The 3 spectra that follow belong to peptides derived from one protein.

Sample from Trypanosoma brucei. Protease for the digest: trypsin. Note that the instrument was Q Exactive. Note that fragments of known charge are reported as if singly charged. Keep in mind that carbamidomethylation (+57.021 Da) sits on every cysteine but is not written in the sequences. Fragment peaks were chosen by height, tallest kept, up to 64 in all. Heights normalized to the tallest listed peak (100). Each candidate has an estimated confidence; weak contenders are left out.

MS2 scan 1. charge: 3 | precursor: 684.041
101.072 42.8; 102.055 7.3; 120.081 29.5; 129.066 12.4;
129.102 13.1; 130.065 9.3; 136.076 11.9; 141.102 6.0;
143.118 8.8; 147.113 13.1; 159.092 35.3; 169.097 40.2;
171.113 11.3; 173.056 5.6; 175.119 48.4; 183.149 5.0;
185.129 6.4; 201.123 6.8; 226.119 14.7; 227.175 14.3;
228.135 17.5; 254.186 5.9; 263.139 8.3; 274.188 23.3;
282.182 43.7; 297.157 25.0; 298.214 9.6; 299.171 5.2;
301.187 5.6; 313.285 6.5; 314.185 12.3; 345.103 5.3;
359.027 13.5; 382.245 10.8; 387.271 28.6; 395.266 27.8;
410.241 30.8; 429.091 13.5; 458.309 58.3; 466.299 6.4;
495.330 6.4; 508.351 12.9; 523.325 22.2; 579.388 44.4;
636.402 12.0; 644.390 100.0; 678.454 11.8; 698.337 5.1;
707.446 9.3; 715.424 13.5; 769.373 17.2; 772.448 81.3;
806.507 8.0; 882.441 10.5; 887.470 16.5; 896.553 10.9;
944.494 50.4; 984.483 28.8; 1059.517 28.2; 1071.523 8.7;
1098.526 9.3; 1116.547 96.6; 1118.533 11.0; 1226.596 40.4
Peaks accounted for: y1 +R at 175.119, y2 +V at 274.188, y3 +L at 387.271, y4 +A at 458.309, y5 +W at 644.390, y6 +A at 715.424, y7 +G at 772.448, y8 +D at 887.470, y9 +G at 944.494, y10 +D at 1059.517, y11 +G at 1116.547, b2 +GA at 129.066, b3 +P at 226.119, b4 +A at 297.157, b5 +I at 410.241, b6 +L at 523.325, b7 +L at 636.402, b8 +A at 707.446, b9 +V at 806.507, y5-NH3++ at 314.185, y11-H2O at 1098.526, y12-H2O at 1226.596, a2 at 101.072, a5 at 382.245, a6 at 495.330, internal AP-CO at 141.102, internal AV-CO at 143.118, internal AP at 169.097, internal AV at 171.113, internal GD at 173.056, internal AI at 185.129, internal IL at 227.175, internal VQ at 228.135, internal PAI at 282.182, internal AIL at 298.214, internal AVQ at 299.171, internal GDGD at 345.103, internal PAIL at 395.266, internal PAILL at 508.351, internal PAILLA at 579.388, imm. W at 159.092
Candidates, best first:
1) GAPAILLAVQGDGDGAWALVR 0.99

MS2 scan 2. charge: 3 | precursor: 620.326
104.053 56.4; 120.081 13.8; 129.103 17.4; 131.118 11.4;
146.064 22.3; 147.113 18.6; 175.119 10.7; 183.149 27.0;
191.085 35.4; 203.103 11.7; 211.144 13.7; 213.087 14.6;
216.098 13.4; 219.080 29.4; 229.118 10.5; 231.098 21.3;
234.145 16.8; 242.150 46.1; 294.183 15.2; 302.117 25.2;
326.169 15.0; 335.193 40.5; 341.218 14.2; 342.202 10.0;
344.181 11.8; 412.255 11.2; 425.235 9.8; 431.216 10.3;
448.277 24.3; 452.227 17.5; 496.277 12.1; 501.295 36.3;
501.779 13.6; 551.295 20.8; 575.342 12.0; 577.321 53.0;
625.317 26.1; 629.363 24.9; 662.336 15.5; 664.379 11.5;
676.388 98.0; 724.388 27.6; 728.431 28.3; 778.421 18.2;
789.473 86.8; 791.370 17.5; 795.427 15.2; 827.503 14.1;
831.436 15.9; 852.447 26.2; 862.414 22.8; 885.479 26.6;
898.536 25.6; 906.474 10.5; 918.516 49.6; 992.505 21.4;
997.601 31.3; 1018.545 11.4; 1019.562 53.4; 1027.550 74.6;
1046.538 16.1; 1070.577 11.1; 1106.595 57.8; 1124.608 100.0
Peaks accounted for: y1 +K at 147.113, y2 +F at 294.183, y4 +TT at 496.277, y5 +E at 625.317, y6 +V at 724.388, y7 +A at 795.427, y8 +G at 852.447, b3 +SGA at 216.098, b5 +VH at 452.227, b6 +V at 551.295, b7 +L at 664.379, b8 +N at 778.421, b9++ +A at 425.235, b10 +G at 906.474, y1-H2O at 129.103, y10-H2O at 992.505, b12-H2O at 1046.538, imm. F at 120.081
Candidates, best first:
1) SGAVHVLNAGTGAVETTFK 0.99

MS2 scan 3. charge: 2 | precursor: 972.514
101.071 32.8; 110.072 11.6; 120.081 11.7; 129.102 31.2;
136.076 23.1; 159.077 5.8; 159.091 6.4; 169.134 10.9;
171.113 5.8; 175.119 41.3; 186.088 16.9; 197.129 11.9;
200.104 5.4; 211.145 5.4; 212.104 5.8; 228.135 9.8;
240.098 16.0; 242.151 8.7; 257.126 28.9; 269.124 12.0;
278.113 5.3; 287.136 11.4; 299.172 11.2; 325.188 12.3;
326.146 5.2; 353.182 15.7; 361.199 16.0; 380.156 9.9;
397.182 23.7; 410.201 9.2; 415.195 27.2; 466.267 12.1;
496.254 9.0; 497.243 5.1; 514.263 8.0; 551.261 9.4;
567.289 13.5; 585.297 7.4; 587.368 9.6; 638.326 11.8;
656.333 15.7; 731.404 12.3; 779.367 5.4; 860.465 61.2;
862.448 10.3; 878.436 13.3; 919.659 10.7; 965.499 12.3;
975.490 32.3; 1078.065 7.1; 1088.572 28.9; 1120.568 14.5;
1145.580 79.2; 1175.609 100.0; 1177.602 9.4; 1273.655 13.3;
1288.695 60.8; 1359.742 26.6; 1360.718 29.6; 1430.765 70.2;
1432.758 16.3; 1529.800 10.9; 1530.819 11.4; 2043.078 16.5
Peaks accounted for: y1 +R at 175.119, y2 +W at 361.199, y4 +LL at 587.368, y7 +SGE at 860.465, y8 +D at 975.490, y9 +L at 1088.572, y10 +S at 1175.609, y11 +L at 1288.695, y12 +A at 1359.742, y13 +A at 1430.765, b2 +SA at 159.077, b3 +Q at 287.136, b5 +GA at 415.195, b6 +V at 514.263, b7 +A at 585.297, b8 +A at 656.333, b3-H2O at 269.124, b4-H2O at 326.146, b5-H2O at 397.182, b6-H2O at 496.254, b7-H2O at 567.289, b8-H2O at 638.326, internal AV at 171.113, internal QG at 186.088, internal AQ at 200.104, internal GAV at 228.135, internal AVA at 242.151, internal AQG at 257.126, internal GAVA at 299.172, imm. Q at 101.071, imm. W at 159.091
Candidates, best first:
1) SAQGAVAALSLDSGELLWR 0.99

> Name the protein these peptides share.
ER membrane protein complex subunit 1 (Tb04.5E12.1170, Q57ZY7).

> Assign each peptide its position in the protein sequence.
SAQGAVAALSLDSGELLWR (61-79), SGAVHVLNAGTGAVETTFK (102-120), GAPAILLAVQGDGDGAWALVR (299-319).

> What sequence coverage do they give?
covered=59; length=818 residues; coverage=7%